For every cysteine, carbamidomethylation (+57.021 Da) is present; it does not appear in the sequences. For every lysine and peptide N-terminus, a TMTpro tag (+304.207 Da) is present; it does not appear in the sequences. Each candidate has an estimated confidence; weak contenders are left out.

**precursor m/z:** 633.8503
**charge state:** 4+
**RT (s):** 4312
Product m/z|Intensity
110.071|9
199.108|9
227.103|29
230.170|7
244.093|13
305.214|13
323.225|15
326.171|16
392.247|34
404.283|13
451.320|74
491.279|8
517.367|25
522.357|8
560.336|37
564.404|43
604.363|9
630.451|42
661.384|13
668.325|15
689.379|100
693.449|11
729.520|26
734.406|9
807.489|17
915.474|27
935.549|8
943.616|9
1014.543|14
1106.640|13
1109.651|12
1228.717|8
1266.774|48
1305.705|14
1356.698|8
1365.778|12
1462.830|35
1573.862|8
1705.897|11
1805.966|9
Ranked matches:
1. SPAEPEVVNEIQQNELK (0.99)
PTMs: only the fixed ones
Monoisotopic mass: 2531.3728 Da
Precursor mass error: -0.3 ppm
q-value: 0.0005
What each peak is: y(1) = 451.320; y(2) = 564.404; y(3) = 693.449; y(4) = 807.489; y(5) = 935.549; b(1) = 392.247; b(3) = 560.336; b(4) = 689.379; b(6) = 915.474; b(7) = 1014.543; b(10) = 1356.698; a(4) = 661.384; internal EP-28 = 199.108; internal EP = 227.103; internal NE = 244.093; internal PEV = 326.171; internal PEVVNE = 668.325; tag ion = 305.214

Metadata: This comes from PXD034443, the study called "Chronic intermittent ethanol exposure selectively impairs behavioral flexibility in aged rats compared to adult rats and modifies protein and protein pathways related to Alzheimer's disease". Organism: Rattus norvegicus. Recorded for this sample: material: hippocampus; time: aged (70 weeks old at start); tmt mix: ethanol gavage and water gavage rats; fraction: 13. Digestion was done with trypsin. Recorded on Q Exactive HF.